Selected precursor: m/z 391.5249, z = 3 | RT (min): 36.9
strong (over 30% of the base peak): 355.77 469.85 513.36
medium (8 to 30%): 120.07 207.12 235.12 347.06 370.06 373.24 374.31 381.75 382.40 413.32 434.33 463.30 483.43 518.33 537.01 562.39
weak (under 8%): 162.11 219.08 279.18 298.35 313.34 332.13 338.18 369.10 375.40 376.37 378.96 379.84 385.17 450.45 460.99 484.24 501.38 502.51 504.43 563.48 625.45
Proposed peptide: FSIDDKEYR
Confidence in the match: very high, 99%
Modifications: none; Share of listed intensity explained: 58%; Stretches of unproven order: K6-E7, Y8-R9
Labelled peaks: 338.18 (y2), 298.35 (y4^2), 355.77 (y5^2), 413.32 (y6^2), 469.85 (y7^2), 513.36 (y8^2), 235.12 (b2), 463.30 (b4), 207.12 (a2), 120.07 (F immonium)

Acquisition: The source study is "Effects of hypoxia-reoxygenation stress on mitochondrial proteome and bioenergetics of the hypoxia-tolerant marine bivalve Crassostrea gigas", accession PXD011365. The sample was prepared from Magallana gigas. Sample conditions: material: gill mitochondria. The protease here was trypsin. Acquired with CID fragmentation. The fragment scans are low resolution (about ±0.5 m/z).